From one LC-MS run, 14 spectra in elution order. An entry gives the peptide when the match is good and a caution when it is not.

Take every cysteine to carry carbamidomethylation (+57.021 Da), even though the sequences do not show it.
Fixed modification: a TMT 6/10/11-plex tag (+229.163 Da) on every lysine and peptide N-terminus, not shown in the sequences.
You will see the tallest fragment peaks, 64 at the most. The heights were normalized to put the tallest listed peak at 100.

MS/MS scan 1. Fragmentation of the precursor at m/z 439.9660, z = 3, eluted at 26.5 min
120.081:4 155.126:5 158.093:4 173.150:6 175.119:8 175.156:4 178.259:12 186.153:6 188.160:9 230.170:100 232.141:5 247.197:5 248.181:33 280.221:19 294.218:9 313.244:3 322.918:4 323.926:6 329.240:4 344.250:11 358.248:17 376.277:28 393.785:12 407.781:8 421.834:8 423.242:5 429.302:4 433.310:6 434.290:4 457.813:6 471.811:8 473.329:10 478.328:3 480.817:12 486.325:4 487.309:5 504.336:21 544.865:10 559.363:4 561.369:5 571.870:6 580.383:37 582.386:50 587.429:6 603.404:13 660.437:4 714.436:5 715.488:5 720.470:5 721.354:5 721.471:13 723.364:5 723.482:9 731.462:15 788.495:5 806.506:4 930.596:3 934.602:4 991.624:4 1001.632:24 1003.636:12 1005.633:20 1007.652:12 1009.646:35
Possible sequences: unassigned

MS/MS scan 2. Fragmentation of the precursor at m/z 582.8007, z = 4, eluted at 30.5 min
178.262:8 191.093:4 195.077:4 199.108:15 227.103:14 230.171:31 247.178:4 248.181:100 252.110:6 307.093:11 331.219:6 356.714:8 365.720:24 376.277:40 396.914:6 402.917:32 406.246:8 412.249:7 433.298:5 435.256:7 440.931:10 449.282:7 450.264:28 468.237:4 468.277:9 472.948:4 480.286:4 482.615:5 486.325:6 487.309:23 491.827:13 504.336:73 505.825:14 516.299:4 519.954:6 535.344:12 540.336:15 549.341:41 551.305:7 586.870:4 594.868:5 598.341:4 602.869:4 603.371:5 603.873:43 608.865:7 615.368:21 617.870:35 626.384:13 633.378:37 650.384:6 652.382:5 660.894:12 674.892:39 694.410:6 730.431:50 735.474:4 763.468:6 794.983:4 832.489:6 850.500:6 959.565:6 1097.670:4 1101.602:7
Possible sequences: no peptide assigned

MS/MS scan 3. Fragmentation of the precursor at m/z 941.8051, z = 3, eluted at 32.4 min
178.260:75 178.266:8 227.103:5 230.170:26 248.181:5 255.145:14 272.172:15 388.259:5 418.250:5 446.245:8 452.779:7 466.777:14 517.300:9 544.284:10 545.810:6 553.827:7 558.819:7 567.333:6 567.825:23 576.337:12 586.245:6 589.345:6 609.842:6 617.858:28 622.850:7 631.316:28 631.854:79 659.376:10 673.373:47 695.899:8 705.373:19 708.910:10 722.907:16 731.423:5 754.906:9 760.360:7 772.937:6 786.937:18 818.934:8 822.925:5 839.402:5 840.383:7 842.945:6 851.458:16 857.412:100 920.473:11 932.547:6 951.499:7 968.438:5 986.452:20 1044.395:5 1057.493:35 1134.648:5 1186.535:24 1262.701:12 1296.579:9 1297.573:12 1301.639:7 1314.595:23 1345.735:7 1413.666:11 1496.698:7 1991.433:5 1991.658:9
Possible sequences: not identified

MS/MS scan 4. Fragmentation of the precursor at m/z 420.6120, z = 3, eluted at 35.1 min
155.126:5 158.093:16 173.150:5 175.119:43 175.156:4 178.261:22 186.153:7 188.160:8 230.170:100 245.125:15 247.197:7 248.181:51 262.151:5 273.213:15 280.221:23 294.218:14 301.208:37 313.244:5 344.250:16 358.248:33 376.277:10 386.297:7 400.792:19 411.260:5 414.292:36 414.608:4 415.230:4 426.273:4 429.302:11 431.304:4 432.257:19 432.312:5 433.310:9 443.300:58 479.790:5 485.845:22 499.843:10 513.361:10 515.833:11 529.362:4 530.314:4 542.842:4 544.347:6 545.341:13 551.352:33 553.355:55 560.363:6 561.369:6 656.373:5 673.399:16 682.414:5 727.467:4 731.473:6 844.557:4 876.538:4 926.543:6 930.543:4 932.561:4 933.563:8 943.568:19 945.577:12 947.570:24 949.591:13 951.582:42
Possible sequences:
* KQLGLSR (good)
Peak labels:
175.119	y1 +R
262.151	y2 +S
432.257	y4 +GL
545.341	y5 +L
673.399	y6 +Q
294.218	b1²⁺ +K
358.248	b2²⁺ +Q
443.300	b4²⁺ +LG
499.843	b5²⁺ +L
158.093	y1-NH3
245.125	y2-NH3
415.230	y4-NH3
656.373	y6-NH3
414.608	prec-H2O³⁺
230.170	cleaved tag

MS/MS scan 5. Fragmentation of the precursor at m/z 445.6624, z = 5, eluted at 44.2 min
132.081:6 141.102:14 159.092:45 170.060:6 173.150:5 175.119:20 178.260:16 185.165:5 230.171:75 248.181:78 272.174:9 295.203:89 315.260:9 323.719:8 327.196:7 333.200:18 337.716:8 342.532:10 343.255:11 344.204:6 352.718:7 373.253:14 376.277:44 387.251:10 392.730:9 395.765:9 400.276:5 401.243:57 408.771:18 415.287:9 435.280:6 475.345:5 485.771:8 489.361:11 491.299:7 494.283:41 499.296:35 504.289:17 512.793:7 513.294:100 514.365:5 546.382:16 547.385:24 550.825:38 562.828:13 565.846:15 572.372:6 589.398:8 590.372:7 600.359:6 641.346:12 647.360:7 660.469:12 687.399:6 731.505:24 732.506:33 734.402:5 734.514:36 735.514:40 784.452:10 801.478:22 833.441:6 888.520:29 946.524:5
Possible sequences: unidentified

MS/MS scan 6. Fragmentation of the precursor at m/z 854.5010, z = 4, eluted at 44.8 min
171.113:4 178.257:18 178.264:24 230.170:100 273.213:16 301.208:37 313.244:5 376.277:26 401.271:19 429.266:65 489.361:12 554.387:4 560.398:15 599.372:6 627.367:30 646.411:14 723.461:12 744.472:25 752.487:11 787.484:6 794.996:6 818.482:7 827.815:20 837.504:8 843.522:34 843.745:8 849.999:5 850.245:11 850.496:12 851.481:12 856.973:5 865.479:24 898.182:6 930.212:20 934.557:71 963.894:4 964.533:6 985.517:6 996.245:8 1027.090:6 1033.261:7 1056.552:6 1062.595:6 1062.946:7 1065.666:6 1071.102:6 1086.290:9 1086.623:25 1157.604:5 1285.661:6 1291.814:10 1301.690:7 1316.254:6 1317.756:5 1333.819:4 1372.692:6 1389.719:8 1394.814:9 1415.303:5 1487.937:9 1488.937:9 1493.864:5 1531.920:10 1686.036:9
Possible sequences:
* AQPTPSSSATQSKPTPVKPNYALK (firm)
Peak labels:
376.277	y1 +K
489.361	y2 +L
560.398	y3 +A
723.461	y4 +Y
837.504	y5 +N
934.557	y6 +P
1291.814	y7 +K
646.411	y7²⁺
1487.937	y9 +PV
744.472	y9²⁺
794.996	y10²⁺ +T
1686.036	y11 +P
843.522	y11²⁺
1065.666	y13²⁺ +SK
1394.814	y20²⁺
930.212	y20³⁺
963.894	y21³⁺ +T
1493.864	y22²⁺ +P
996.245	y22³⁺
301.208	b1 +A
429.266	b2 +Q
627.367	b4 +PT
985.517	b8
1056.552	b9 +A
1157.604	b10 +T
1285.661	b11 +Q
1372.692	b12 +S
865.479	b13²⁺ +K
964.533	b15²⁺ +PT
1062.595	b17²⁺ +PV
827.815	b18³⁺ +K
898.182	b20³⁺ +PN
856.973	b13-NH3²⁺
273.213	a1
401.271	a2
599.372	a4
849.999	prec-H2O⁴⁺
850.245	prec-NH3⁴⁺
554.387	int(PVK)
752.487	int(PTPVK)
230.170	cleaved tag
850.496	prec-NH3⁴⁺ isotope
1488.937	y9 isotope

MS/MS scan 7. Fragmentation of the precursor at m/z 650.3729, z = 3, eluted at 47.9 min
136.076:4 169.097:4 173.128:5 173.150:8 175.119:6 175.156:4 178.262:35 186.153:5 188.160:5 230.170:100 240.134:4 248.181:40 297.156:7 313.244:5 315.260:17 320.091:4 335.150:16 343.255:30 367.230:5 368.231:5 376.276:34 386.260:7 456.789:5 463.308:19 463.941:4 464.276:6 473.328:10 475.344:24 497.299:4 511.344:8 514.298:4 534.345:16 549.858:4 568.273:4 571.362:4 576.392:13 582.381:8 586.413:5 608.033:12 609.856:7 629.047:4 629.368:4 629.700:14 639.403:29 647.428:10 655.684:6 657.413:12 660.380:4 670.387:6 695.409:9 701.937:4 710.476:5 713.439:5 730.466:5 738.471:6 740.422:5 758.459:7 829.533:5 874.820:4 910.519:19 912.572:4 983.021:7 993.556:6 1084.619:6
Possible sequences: no peptide assigned

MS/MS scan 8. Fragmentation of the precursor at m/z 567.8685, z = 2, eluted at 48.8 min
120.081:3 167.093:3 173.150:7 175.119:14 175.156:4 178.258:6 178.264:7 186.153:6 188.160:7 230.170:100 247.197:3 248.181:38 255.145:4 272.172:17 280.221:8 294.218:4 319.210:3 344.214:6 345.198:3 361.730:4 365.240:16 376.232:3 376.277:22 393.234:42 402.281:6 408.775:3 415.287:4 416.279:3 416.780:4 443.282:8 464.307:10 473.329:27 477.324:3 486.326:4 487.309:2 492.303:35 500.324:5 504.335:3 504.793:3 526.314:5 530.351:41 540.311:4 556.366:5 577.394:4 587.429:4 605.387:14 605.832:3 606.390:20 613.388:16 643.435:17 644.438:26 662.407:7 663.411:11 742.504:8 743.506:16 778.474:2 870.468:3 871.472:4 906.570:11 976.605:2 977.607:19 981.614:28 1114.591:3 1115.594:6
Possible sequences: no peptide assigned

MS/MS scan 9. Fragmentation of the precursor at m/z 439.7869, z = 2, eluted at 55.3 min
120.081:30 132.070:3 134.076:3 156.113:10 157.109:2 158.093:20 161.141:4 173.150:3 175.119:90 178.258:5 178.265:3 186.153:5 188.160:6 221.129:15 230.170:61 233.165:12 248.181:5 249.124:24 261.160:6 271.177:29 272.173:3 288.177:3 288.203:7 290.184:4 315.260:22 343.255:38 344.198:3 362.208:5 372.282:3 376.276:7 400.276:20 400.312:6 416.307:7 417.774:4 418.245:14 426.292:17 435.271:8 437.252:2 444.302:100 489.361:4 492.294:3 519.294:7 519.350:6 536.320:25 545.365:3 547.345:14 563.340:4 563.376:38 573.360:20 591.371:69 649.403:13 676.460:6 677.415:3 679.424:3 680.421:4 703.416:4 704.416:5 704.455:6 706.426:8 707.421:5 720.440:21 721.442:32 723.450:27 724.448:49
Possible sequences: no peptide assigned

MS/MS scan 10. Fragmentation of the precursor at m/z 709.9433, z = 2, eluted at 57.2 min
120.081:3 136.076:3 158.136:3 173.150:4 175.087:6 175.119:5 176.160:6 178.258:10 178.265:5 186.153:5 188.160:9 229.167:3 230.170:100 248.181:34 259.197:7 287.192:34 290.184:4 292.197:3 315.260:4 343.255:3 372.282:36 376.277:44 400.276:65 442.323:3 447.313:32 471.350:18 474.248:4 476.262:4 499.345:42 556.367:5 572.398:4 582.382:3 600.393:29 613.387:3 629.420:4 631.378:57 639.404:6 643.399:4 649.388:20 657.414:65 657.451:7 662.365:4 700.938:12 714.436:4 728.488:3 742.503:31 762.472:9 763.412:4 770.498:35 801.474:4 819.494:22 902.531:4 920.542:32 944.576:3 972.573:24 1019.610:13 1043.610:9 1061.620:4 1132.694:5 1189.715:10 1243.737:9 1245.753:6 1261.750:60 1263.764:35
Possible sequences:
* AVLSGLWSK (fair)
Peak labels:
376.277	y1 +K
649.388	y3 +WS
762.472	y4 +L
819.494	y5 +G
1019.610	y7 +LS
400.276	b2 +AV
600.393	b4 +LS
657.414	b5 +G
770.498	b6 +L
1043.610	b8 +WS
631.378	y3-H2O
582.382	b4-H2O
639.404	b5-H2O
372.282	a2
572.398	a4
629.420	a5
742.503	a6
700.938	prec-H2O²⁺
230.170	cleaved tag

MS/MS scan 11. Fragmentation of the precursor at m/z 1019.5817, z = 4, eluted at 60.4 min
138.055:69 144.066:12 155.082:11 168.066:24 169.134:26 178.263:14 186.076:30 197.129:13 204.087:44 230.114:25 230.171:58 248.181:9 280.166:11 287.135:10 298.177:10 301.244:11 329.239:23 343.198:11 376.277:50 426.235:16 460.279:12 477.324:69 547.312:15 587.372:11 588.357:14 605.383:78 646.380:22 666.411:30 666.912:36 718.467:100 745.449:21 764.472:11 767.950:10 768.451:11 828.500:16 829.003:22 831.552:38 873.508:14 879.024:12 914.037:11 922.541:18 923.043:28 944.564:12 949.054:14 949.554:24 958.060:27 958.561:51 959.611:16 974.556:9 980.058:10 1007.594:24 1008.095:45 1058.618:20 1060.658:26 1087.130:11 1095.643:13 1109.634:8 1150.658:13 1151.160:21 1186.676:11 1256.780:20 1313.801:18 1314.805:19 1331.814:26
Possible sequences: not identified

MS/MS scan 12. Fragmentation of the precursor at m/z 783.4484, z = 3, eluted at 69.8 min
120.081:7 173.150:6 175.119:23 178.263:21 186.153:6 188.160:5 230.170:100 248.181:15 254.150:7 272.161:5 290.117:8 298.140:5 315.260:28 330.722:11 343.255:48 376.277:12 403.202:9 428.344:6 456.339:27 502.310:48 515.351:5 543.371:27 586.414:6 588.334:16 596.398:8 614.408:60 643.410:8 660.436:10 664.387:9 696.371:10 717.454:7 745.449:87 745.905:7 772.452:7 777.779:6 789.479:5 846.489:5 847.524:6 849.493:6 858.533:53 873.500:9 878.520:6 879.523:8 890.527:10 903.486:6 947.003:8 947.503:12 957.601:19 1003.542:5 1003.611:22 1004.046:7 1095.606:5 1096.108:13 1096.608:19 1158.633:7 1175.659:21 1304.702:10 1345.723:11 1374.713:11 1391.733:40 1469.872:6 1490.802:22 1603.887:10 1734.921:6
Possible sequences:
* LLSAMLVSEGDLTEQKR (firm)
Peak labels:
175.119	y1 +R
660.436	y3 +QK
330.722	y3²⁺
789.479	y4 +E
890.527	y5 +T
1003.611	y6 +L
502.310	y6²⁺
1175.659	y8 +GD
588.334	y8²⁺
1304.702	y9 +E
1391.733	y10 +S
696.371	y10²⁺
1490.802	y11 +V
745.905	y11²⁺
1603.887	y12 +L
1734.921	y13 +M
903.486	y14²⁺ +A
947.003	y15²⁺ +S
1003.542	y16²⁺ +L
343.255	b1 +L
456.339	b2 +L
543.371	b3 +S
614.408	b4 +A
745.449	b5 +M
858.533	b6 +L
957.601	b7 +V
1345.723	b11
515.351	y2-NH3
643.410	y3-NH3
772.452	y4-NH3
873.500	y5-NH3
1158.633	y8-NH3
1374.713	y10-NH3
596.398	b4-H2O
315.260	a1
428.344	a2
586.414	a4
717.454	a5
777.779	prec-NH3³⁺
254.150	int(LSA-H2O)
272.161	int(LSA)
290.117	int(SAM)
403.202	int(LSAM)
230.170	cleaved tag
947.503	y15²⁺ isotope
1004.046	y16²⁺ isotope

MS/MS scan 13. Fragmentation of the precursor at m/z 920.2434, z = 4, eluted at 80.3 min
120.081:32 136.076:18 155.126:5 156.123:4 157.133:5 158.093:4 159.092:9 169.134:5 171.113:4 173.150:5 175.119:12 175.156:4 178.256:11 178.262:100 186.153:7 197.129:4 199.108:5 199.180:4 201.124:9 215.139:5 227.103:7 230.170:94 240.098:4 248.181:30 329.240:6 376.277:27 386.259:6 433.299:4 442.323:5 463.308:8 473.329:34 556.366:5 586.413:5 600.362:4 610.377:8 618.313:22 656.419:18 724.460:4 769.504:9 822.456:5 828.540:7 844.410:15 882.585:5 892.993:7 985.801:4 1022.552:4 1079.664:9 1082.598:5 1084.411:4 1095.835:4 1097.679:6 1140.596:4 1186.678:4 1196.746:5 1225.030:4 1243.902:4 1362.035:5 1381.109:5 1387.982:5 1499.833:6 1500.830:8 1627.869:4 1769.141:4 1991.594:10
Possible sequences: not identified

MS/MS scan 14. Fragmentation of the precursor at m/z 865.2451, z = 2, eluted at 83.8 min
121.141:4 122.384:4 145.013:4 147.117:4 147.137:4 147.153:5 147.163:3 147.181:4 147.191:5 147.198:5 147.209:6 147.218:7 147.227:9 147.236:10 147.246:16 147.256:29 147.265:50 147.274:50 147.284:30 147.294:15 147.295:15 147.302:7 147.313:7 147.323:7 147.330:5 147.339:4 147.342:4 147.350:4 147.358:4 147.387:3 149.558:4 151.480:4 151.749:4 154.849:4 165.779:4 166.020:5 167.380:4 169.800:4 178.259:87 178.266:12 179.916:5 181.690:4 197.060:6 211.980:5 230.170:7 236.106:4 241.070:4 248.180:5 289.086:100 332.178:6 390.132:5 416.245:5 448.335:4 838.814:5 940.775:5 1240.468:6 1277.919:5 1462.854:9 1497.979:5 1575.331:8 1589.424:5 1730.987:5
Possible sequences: not identified

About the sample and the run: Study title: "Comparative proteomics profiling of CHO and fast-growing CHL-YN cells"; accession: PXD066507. The sample was prepared from Cricetulus griseus. The study compares the proteomes of antibody-producing Chinese hamster lung (CHL-YN) cells, antibody-producing CHO-K1 cells and Chinese hamster lung tissue. The aim is to find which features of the fast-growing CHL-YN host come from the tissue and which are unique to the cell line. Biological triplicates of each group were TMT10plex-labelled, pooled and fractionated into 24 fractions, so each run holds all groups. Recorded for this sample: tmt channels: CHO-K1-IgG cells, CHL-YN-IgG cells, lung tissue (triplicates); fraction: 24. The proteins had been digested by trypsin. Data were collected with HCD fragmentation on Orbitrap Fusion Lumos.